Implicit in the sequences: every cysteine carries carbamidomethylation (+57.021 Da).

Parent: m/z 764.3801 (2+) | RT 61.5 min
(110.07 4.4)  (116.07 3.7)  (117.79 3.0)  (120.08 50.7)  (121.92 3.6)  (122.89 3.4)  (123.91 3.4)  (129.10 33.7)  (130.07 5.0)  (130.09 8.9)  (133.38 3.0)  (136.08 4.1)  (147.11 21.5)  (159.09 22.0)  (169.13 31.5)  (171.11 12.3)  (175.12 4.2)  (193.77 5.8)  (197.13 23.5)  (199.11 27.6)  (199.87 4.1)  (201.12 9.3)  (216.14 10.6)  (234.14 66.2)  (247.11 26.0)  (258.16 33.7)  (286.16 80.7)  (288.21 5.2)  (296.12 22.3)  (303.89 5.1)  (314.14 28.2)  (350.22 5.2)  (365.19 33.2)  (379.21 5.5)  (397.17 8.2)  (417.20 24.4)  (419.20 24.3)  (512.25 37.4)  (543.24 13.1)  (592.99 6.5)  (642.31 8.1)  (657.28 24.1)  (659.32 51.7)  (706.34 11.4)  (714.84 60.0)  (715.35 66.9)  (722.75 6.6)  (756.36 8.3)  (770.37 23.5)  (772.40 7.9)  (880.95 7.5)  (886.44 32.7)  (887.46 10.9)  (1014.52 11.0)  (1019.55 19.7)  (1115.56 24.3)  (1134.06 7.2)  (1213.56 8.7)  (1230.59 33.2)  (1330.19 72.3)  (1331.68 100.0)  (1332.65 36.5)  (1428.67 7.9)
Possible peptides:
1. VPTDTQNIFFMSK (prob. 0.99)
Elemental formula: C69H106N16O21S; Bonds covered: 12 of 12
Fragment ions:
715.35 y12²⁺ iso1
234.14 y2
714.84 y12²⁺
659.32 y5
120.08 Imm-F
512.25 y4
129.10 y1-H2O
365.19 y3
1230.59 y10
886.44 y7
169.13 a2
314.14 int. PTD
199.11 int. PT
1115.56 y9
657.28 int. PTDTQN
197.13 b2
296.12 int. PTD-H2O
147.11 y1
543.24 int. PTDTQ
171.11 int. PT-CO
706.34 y12-NH3²⁺
1014.52 y8
216.14 y2-H2O
130.09 y1-NH3
1213.56 y10-NH3
756.36 b7
642.31 b6
1428.67 y12
772.40 y6

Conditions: The sample derives from Homo sapiens. Peptides were fragmented with HCD.